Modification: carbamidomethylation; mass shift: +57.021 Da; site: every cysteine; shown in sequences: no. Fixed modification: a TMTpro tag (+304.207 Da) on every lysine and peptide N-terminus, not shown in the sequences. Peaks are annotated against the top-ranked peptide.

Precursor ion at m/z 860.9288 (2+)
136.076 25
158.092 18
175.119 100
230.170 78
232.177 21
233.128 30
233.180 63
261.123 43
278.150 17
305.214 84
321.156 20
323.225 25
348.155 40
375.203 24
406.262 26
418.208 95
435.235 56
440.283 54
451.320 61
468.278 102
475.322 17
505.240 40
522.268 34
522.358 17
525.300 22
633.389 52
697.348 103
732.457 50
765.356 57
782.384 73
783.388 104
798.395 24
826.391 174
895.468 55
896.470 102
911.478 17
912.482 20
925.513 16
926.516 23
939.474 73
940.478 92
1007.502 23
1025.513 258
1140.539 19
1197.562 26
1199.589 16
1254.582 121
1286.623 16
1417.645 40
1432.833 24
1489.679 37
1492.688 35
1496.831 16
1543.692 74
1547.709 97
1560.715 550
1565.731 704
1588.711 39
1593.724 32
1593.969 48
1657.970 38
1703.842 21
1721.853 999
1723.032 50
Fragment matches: 826.391 is b5+, 697.348 is b4+, 468.278 is b1+, 175.119 is y1+, 418.208 is y3-NH3+, 305.214 is cleaved tag, 939.474 is b6+, 782.384 is y6+, 765.356 is y6-NH3+, 435.235 is y3+, 895.468 is y7+, 440.283 is a1+, 505.240 is y4-NH3+, 348.155 is internal PYS, 522.268 is y4+, 136.076 is imm(Y), 798.395 is a5+, 525.300 is b2+, 321.156 is y2-NH3+, 158.092 is y1-NH3+, 911.478 is a6+, 1199.589 is b8+, 1286.623 is b9+
Top candidate: YGGDEIPYSPYR
Match confidence: firm
Not ruled out: n/a
Modified residues: only the fixed ones | Elemental formula: C73[13C]7H114N16[15N]2O24 | Mass error: +0.1 ppm | Matched intensity: 24% | Bonds covered: 8 of 11 | Residues the ladder does not order: G3-D4, P7-Y8, P10-Y11

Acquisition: Species of origin: Python bivittatus. The study asks how post-prandial cardiac hypertrophy in Burmese pythons regresses during fasting after a meal. Python ventricular tissue from several feeding timepoints (2 pythons per timepoint, 2 preparations per ventricle) was profiled by TMT-based proteomics alongside transcriptomics, and FoxO1 function was tested in cultured cardiomyocytes treated with post-fed python plasma. Experimental condition: material: heart ventricle tissue; mixed: pooled feeding timepoints (TMT multiplex). Proteolytic enzyme: trypsin. Note that the instrument was Q Exactive HF-X. Peaks come from MaxQuant's processed lists, in which most multiply charged fragments are given as 1+.